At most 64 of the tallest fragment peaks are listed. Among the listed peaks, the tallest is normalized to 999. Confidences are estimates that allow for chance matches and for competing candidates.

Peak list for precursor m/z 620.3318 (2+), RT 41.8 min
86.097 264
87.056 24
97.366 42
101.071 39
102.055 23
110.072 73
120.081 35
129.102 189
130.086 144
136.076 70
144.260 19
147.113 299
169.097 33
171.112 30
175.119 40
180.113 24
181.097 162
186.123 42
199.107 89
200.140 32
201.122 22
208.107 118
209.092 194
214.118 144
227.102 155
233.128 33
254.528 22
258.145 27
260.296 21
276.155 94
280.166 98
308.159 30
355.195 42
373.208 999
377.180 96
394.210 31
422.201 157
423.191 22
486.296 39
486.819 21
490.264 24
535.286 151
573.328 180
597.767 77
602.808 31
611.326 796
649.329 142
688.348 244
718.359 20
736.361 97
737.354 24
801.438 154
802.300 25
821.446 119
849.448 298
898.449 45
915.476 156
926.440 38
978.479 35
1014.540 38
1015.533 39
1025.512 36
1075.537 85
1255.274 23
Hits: {"QPVNLDSLPEK": "confident, 99%"}
Intensity explained: 80%
Bond coverage: 9 of 10
Species: Paracoccus denitrificans
Precursor neutral mass: 1238.649 Da
Fragment assignments:
- 86.097: Imm-L/I
- 87.056: Imm-N
- 101.071: a1
- 102.055: Imm-E
- 129.102: y1-H2O
- 130.086: y1-NH3
- 147.113: y1
- 186.123: int. VN-CO
- 199.107: int. PE-CO
- 201.122: int. SL
- 208.107: b2-H2O
- 209.092: b2-NH3
- 214.118: int. VN
- 227.102: int. PE
- 258.145: y2-H2O
- 276.155: y2
- 308.159: b3-NH3
- 355.195: y3-H2O
- 373.208: y3
- 422.201: b4-NH3
- 486.296: y4
- 535.286: b5-NH3
- 573.328: y5
- 611.326: precursor-H2O++
- 649.329: b6-H2O
- 688.348: y6
- 736.361: b7-H2O
- 737.354: b7-NH3
- 801.438: y7
- 849.448: b8-H2O
- 898.449: y8-NH3
- 915.476: y8
- 1014.540: y9
- 1075.537: b10-H2O

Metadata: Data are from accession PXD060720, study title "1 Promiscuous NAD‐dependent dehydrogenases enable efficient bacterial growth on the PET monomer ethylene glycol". Sample species: Paracoccus denitrificans SD1. The sample: material: cells. Digestion of the proteins employed trypsin. Measured on Orbitrap Exploris 480 (HCD).